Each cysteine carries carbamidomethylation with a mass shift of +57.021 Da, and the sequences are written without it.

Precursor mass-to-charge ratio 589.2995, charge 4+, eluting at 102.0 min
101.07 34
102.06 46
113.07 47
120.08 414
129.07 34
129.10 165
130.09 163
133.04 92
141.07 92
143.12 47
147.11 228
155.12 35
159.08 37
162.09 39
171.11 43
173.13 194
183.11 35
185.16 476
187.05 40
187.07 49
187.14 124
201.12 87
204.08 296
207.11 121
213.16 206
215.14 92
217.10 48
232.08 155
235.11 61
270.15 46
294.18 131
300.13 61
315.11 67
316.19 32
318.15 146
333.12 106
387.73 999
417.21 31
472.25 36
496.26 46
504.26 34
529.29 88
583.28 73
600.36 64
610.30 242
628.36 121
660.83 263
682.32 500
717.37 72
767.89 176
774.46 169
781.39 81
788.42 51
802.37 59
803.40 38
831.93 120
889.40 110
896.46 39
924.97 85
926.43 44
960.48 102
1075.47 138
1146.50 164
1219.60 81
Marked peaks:
* 102.06 = imm. E
* 120.08 = imm. F
* 129.10 = y1-18
* 130.09 = y1-17
* 147.11 = y1
* 207.11 = a2
* 217.10 = b2-18
* 235.11 = b2
* 318.15 = b3-18
* 387.73 = y7^2
* 417.21 = b4-18
* 472.25 = int. DTVR
* 529.29 = int. PRGFA
* 628.36 = int. PRGFAV
* 774.46 = y7
* 788.42 = y15^2
* 831.93 = y16^2
* 896.46 = y17^2
* 924.97 = y18^2
* 960.48 = y19^2
Sequences that fit:
1. FSTVAGESGSADTVRDPRGFAVK: probable
Elemental formula: C101H160N30O35 | Calculated monoisotopic mass: 2353.1662 Da | Precursor mass error: +1.1 ppm | Source protein: Catalase (CAT, P04040) | Organism: Homo sapiens | Measured neutral mass: 2353.169 Da

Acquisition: Sample species: Homo sapiens. Proteins were subjected to digestion with trypsin. MS/MS fragmentation: HCD.